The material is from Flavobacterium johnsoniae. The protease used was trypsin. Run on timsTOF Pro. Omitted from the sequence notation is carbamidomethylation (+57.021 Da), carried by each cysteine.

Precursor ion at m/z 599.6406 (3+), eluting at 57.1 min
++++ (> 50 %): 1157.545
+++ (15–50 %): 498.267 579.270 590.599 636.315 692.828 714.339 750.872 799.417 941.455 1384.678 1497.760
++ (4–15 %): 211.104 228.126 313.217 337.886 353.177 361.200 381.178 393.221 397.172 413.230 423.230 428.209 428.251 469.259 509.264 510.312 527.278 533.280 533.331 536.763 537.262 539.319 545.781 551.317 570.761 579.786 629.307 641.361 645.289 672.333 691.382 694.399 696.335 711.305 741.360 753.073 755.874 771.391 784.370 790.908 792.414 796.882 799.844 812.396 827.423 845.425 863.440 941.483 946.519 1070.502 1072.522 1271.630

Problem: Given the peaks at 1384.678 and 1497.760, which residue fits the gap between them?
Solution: The peaks are 113.082 apart, matching leucine or isoleucine (L/I) with residue mass 113.084.

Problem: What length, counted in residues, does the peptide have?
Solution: The peptide has 16 residues.

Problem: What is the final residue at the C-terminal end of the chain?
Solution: It is lysine (K).

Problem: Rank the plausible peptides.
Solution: AEVLNISENISEHVDK
Probability: 99%
Lower-ranked matches: n/a

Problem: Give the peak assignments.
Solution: y4 498.267; y6 714.339; y7 827.423; y8 941.455; y9 1070.502; y10 1157.545; y10(2+) 579.270; y12 1384.678; y12(2+) 692.828; y13 1497.760; y15(2+) 863.440; b5 527.278; y6-H2O 696.335; y10-NH3(2+) 570.761; b5-H2O 509.264; int. LNIS 428.251

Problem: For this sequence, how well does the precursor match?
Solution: Theoretical m/z 599.6390; mass error +2.6 ppm.

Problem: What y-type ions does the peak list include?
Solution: y4, y6, y7, y8, y9, y10, y12, y13 and y15.

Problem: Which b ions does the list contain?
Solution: b5.